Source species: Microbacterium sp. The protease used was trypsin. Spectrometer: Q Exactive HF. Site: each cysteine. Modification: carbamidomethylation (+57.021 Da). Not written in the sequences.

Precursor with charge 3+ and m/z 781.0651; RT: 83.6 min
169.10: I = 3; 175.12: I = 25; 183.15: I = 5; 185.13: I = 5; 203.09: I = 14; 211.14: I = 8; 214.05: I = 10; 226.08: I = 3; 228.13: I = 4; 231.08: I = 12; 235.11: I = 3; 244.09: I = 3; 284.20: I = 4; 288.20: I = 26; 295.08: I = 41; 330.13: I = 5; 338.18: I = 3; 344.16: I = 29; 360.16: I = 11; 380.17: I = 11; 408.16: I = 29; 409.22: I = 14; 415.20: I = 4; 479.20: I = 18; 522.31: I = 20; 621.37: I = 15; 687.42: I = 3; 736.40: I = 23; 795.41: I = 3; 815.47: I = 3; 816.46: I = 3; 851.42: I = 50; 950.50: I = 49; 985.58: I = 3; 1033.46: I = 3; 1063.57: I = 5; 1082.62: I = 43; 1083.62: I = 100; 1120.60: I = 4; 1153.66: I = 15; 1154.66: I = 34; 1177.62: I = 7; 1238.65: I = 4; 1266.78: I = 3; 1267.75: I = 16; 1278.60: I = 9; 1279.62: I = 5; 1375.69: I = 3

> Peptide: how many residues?
21 residues.

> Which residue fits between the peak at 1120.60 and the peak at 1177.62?
The step is 57.02; glycine (G) has residue mass 57.02 and matches it.

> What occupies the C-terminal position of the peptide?
R = arginine.

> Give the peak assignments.
y1 175.12
internal GGI 228.13
internal VIA 284.20
internal VDD 330.13
y2 338.18
y3 409.22
y4 522.31
y5 621.37
y6 736.40
y7 851.42
y8 950.50
y9 1063.57
y10 1120.60
y11 1177.62
b12 1278.60

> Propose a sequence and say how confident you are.
AKYSLMLNENGGIVDDVIAYR
Confidence: almost certain

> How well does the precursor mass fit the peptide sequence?
Expected m/z 781.0667; deviation -2.1 ppm.

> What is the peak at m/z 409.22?
The ion y3 accounts for m/z 409.22: the last 3 residues (AYR), charge 1+.

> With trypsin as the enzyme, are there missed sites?
Cleavage was missed after K2, for a total of 1.

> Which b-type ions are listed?
b12.